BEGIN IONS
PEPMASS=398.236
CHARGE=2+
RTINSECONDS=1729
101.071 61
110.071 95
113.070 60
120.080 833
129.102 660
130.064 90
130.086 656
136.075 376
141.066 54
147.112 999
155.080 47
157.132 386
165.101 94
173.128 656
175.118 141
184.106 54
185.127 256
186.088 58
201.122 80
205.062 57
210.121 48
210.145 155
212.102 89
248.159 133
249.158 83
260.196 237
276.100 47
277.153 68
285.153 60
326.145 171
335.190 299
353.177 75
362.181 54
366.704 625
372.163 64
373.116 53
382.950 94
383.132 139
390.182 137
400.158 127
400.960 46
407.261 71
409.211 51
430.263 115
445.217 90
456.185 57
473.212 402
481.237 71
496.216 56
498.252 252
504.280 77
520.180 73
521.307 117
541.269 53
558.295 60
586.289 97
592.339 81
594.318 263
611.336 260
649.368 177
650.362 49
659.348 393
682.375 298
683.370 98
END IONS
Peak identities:
| m/z | ion |
|---|---|
| 147.112 | y1 |
| 248.159 | y2 |
| 335.190 | y3 |
| 498.252 | y4 |
| 611.336 | y5 |
| 682.375 | y6 |
| 185.127 | b2 |
| 129.102 | y1-H2O |
| 130.086 | y1-NH3 |
| 157.132 | a2 |
| 136.075 | imm Y |
Assignment: LAIYSTK (99%)
PTMs: none; Elemental formula: C37H62N8O11; Theoretical neutral mass: 794.4538 Da; Share of listed intensity explained: 39%; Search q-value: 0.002; Neutral mass: 794.457 Da

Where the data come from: Digestion of the proteins employed trypsin. The mass spectrometer was Q Exactive HF-X.